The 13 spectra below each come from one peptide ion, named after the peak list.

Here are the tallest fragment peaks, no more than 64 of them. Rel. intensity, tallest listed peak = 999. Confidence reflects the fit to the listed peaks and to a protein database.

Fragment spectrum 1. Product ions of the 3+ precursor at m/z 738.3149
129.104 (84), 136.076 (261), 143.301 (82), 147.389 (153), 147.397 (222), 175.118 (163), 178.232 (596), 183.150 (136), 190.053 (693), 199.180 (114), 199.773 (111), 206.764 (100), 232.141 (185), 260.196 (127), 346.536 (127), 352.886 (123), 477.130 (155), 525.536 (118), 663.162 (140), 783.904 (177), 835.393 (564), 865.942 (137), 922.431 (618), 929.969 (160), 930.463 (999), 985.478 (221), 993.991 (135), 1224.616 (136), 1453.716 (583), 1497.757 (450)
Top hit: [Acetyl]-M[Oxidation]DGDLSQGASGDVSPIYDDGR
Probability: 90%
PTMs: acetylation on the N-terminus and oxidation on M1
Explained peaks: 190.053 -> b1 | 922.431 -> y8 | 835.393 -> y7 | 136.076 -> imm. Y | 232.141 -> y2 | 175.118 -> y1 | 477.130 -> b4

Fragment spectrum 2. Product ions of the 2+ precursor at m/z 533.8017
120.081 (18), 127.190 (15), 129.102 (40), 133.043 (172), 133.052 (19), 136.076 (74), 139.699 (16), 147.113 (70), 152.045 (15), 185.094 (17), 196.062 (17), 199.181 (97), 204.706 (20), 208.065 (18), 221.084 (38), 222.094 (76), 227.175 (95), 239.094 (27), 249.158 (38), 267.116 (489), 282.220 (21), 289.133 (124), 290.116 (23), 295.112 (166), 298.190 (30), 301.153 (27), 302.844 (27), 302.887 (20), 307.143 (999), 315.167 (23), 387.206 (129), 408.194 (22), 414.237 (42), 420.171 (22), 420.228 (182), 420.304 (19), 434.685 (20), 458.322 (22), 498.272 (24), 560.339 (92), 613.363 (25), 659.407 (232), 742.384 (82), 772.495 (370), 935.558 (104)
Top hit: MYIVSNLVK
Probability: 99%
PTMs: none
Explained peaks: 267.116 -> a2 | 772.495 -> y7 | 659.407 -> y6 | 295.112 -> b2 | 935.558 -> y8 | 560.339 -> y5 | 136.076 -> imm. Y | 147.113 -> y1 | 414.237 -> int IVSN | 129.102 -> y1-H2O | 301.153 -> int VSN | 315.167 -> int SNL | 408.194 -> b3

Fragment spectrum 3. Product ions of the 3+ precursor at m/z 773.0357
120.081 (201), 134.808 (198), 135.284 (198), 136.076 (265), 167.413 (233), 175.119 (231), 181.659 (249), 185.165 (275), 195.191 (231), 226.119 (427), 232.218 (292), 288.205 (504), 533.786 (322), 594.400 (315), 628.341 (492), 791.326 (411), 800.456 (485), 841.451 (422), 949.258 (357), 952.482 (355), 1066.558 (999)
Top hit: PDAFEC[Carbamidomethyl]AYPLSPQVNPQDIR
Probability: 90%
PTMs: carbamidomethylation on C6
Explained peaks: 1066.558 -> y9 | 288.205 -> y2 | 628.341 -> y5 | 226.119 -> int PQ | 841.451 -> y7 | 952.482 -> y8-NH3 | 533.786 -> y9++ | 136.076 -> imm. Y | 175.119 -> y1 | 120.081 -> imm. F

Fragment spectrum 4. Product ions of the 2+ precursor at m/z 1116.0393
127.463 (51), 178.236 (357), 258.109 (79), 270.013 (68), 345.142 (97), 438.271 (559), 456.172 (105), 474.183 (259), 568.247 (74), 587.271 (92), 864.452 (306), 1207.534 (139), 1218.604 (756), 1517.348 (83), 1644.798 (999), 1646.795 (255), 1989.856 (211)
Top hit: ESEQIPDLTPEQPAEEPPPK
Probability: 90%
PTMs: none
Explained peaks: 1644.798 -> y15 | 1218.604 -> y11 | 438.271 -> y4 | 864.452 -> y8 | 474.183 -> b4 | 456.172 -> b4-H2O | 345.142 -> int SEQ | 587.271 -> b5 | 258.109 -> int EQ

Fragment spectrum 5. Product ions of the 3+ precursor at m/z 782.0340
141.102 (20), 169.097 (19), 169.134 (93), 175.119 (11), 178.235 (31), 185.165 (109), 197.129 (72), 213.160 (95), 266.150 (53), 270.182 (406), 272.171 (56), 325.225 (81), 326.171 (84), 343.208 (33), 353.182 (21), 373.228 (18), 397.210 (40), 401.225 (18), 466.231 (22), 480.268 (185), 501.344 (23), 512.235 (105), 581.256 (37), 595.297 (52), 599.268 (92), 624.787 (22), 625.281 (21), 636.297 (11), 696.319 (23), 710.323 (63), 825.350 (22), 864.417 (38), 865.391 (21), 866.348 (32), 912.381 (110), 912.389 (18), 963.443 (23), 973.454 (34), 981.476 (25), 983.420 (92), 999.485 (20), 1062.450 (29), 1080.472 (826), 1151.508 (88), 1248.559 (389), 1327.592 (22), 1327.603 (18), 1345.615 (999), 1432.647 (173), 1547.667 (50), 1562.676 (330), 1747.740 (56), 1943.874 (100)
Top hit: VLGMPVEADSPPAPASDDDHAPR
Probability: 99%
PTMs: none
Explained peaks: 1345.615 -> y13 | 1080.472 -> y10 | 270.182 -> b3 | 1248.559 -> y12 | 480.268 -> y4 | 1432.647 -> y14 | 912.381 -> y8 | 185.165 -> a2 | 512.235 -> int PVEAD | 1943.874 -> y19 | 213.160 -> b2 | 169.134 -> int PV-CO | 599.268 -> int PVEADS | 983.420 -> y9 | 1151.508 -> y11 | 326.171 -> int PVE | 197.129 -> int PV | 710.323 -> y6 | 1747.740 -> y17 | 272.171 -> y2 | 266.150 -> int PPA | 595.297 -> y5 | 1547.667 -> y15 | 397.210 -> int PVEA | 343.208 -> y3 | 981.476 -> b10-H2O | 963.443 -> y19-H2O++ | 624.787 -> y12++ | 825.350 -> y7 | 353.182 -> int SPPA | 999.485 -> b10 | 141.102 -> int PA-CO | 169.097 -> int PA | 1327.603 -> y13-H2O | 373.228 -> a4 | 401.225 -> b4 | 175.119 -> y1

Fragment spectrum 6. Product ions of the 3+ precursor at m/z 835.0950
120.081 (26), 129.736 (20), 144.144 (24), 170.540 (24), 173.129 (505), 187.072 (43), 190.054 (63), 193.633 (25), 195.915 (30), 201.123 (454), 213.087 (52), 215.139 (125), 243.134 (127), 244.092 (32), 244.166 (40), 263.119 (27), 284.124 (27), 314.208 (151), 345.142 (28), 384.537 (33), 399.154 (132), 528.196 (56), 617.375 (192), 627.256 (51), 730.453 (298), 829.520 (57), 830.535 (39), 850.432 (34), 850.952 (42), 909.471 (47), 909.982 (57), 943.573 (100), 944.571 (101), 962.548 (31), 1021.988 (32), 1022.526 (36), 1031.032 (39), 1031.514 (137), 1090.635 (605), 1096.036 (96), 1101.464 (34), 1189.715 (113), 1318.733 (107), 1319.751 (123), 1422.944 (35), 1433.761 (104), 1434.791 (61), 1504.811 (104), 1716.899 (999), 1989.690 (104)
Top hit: SLLEGGETPDADEVFNVINSLRK
Probability: 99%
PTMs: none
Explained peaks: 1716.899 -> y15 | 1090.635 -> y9 | 173.129 -> a2 | 201.123 -> b2 | 730.453 -> y6 | 617.375 -> y5 | 314.208 -> b3 | 399.154 -> int PDAD | 243.134 -> int LE | 215.139 -> int LE-CO | 1189.715 -> y10 | 1318.733 -> y11 | 1433.761 -> y12 | 1504.811 -> y13 | 944.571 -> y8 iso1 | 943.573 -> y8 | 829.520 -> y7 | 528.196 -> int PDADE | 213.087 -> int PD | 909.471 -> y16++ | 187.072 -> int EG | 1031.032 -> y19++ | 850.432 -> y15-NH3++ | 244.092 -> int EGG | 345.142 -> int GGET | 284.124 -> int PDA | 120.081 -> imm. F

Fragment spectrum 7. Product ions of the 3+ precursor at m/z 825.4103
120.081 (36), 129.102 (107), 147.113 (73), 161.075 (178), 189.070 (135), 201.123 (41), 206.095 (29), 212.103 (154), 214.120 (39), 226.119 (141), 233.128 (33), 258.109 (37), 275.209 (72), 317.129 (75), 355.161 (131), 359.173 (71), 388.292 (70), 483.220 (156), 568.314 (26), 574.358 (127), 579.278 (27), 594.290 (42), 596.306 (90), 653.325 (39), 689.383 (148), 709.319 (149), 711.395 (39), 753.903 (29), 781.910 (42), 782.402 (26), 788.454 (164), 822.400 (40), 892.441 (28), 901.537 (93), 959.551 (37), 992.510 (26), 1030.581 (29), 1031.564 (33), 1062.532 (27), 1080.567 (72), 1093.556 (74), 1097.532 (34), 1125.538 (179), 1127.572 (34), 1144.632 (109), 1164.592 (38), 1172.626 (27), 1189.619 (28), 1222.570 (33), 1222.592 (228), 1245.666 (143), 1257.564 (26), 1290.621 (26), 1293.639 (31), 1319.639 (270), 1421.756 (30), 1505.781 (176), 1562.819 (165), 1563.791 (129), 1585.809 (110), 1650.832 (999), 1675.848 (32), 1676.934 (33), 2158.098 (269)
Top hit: GMQPQEQLGPYTNELVDGEIKK
Probability: 99%
PTMs: none
Explained peaks: 2158.098 -> y19 | 161.075 -> a2 | 1505.781 -> y13 | 1562.819 -> y14 | 788.454 -> y7 | 483.220 -> int QPQE | 689.383 -> y6 | 1245.666 -> y11 | 189.070 -> b2 | 355.161 -> int PQE | 574.358 -> y5 | 1144.632 -> y10 | 129.102 -> y1-H2O | 901.537 -> y8 | 596.306 -> int PQEQL | 317.129 -> b3 | 147.113 -> y1 | 275.209 -> y2 | 388.292 -> y3 | 781.910 -> y14++ | 653.325 -> int PQEQLG | 1030.581 -> y9

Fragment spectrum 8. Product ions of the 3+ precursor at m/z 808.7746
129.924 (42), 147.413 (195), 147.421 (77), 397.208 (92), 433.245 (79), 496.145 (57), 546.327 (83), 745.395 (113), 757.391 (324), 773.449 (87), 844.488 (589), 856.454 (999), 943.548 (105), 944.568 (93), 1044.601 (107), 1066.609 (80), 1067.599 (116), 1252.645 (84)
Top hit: AALRTEDVPLGEQTVAQVLQSAK
Probability: 90%
PTMs: none
Explained peaks: 856.454 -> b8 | 844.488 -> y8 | 757.391 -> b7 | 1044.601 -> y10 | 943.548 -> y9 | 397.208 -> int PLGE | 773.449 -> y7 | 1252.645 -> b12 | 546.327 -> y5 | 1066.609 -> b10 | 433.245 -> y4

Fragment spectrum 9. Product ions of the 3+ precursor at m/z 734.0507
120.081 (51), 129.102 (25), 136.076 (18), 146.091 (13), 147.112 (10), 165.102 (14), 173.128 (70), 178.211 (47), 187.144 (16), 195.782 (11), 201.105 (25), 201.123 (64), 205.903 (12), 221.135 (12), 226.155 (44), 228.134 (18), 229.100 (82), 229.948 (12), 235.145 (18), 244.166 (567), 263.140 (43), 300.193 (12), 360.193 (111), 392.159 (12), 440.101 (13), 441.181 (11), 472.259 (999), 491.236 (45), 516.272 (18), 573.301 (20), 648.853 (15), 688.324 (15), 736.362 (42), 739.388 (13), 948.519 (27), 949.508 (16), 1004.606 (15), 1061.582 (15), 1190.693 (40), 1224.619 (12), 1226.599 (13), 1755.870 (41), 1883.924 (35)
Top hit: SLVQQSDFPHLLVYGPSGAGK
Probability: 90%
PTMs: none
Explained peaks: 173.128 -> a2 | 201.123 -> b2 | 120.081 -> imm. F | 736.362 -> y8 | 1755.870 -> y17-NH3 | 1883.924 -> y18-NH3 | 948.519 -> y10 | 129.102 -> y1-H2O | 573.301 -> y7 | 136.076 -> imm. Y | 516.272 -> y6 | 1061.582 -> y11 | 300.193 -> b3 | 147.112 -> y1

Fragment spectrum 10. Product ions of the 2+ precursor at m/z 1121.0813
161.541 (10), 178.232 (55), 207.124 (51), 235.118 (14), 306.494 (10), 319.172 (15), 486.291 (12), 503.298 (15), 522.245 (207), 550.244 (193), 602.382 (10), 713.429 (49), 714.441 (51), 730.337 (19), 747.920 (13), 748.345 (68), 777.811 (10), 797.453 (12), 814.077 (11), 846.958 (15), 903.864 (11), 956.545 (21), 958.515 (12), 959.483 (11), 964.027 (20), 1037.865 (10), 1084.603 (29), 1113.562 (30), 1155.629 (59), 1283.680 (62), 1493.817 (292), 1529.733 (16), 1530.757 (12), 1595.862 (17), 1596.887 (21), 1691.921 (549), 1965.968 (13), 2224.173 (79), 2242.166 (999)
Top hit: [Gln->pyro-Glu]-QGFPHPTPIQAQGWPIALSGR
Probability: 90%
PTMs: cyclisation to pyroglutamate on the N-terminus
Explained peaks: 1691.921 -> y16 | 1493.817 -> y14 | 522.245 -> a5 | 550.244 -> b5 | 748.345 -> b7 | 1283.680 -> y12 | 1155.629 -> y11 | 207.124 -> int PH-CO | 713.429 -> y7 | 1084.603 -> y10 | 956.545 -> y9 | 730.337 -> b7-H2O | 319.172 -> y3 | 503.298 -> y5 | 235.118 -> int PH

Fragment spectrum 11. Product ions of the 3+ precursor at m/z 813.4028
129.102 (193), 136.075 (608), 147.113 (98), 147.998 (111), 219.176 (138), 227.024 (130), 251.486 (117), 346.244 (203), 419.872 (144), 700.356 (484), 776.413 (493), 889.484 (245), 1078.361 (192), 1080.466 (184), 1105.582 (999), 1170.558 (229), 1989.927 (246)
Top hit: KDDDLLLNENYSEIDTDVAKK
Probability: 90%
PTMs: none
Explained peaks: 1105.582 -> y10 | 136.075 -> imm. Y | 776.413 -> y7 | 700.356 -> b6 | 889.484 -> y8 | 1170.558 -> b10 | 346.244 -> y3 | 129.102 -> y1-H2O | 147.113 -> y1

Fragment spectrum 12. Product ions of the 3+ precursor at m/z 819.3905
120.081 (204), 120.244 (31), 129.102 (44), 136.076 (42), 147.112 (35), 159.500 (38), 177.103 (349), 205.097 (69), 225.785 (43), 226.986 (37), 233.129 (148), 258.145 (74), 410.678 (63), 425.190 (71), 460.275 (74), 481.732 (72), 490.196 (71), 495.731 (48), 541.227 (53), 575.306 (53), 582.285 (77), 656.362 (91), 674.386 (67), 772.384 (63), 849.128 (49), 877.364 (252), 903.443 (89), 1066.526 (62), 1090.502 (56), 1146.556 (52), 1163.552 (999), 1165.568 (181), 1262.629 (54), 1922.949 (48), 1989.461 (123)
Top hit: GFGPYM[Oxidation]AGFHLVPYNDVDALEK
Probability: 90%
PTMs: oxidation on M6
Explained peaks: 1163.552 -> y10 | 177.103 -> a2 | 120.081 -> imm. F | 656.362 -> y6-H2O | 903.443 -> y8 | 582.285 -> y10++ | 460.275 -> y4 | 258.145 -> y2-H2O | 490.196 -> int PYND | 205.097 -> b2 | 772.384 -> y7-NH3 | 1262.629 -> y11 | 541.227 -> b10++ | 575.306 -> y5 | 129.102 -> y1-H2O | 136.076 -> imm. Y | 147.112 -> y1

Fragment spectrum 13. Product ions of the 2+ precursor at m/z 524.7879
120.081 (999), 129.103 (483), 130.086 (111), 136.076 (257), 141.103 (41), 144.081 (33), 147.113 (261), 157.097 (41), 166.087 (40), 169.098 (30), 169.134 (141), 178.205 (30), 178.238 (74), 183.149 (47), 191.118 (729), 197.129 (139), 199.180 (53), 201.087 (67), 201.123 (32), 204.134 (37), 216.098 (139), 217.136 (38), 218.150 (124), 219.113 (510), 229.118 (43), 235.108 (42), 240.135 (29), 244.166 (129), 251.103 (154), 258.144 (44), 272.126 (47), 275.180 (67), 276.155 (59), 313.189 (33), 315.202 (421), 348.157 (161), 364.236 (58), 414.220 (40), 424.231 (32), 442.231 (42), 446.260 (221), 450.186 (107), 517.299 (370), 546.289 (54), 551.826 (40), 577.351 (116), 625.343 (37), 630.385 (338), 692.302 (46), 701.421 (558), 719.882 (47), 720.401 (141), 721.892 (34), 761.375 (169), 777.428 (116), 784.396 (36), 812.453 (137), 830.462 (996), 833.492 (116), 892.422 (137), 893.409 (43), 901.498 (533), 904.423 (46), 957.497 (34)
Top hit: FAEALAGLEK
Probability: 99%
PTMs: none
Explained peaks: 120.081 -> imm. F | 830.462 -> y8 | 191.118 -> a2 | 701.421 -> y7 | 901.498 -> y9 | 219.113 -> b2 | 129.103 -> y1-H2O | 517.299 -> y5 | 630.385 -> y6 | 147.113 -> y1 | 446.260 -> y4 | 348.157 -> b3 | 812.453 -> y8-H2O | 130.086 -> y1-NH3 | 201.087 -> int AE | 276.155 -> y2 | 272.126 -> int AEA | 258.144 -> y2-H2O | 313.189 -> int ALAG

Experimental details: Organisms in this study: Spodoptera frugiperda and Trichoplusia ni. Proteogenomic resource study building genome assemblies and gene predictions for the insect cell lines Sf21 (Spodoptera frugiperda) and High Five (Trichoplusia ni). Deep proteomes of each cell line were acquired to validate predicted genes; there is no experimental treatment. Digested with trypsin. Fragment m/z values are singly charged equivalents where a charge could be assigned, and as recorded otherwise.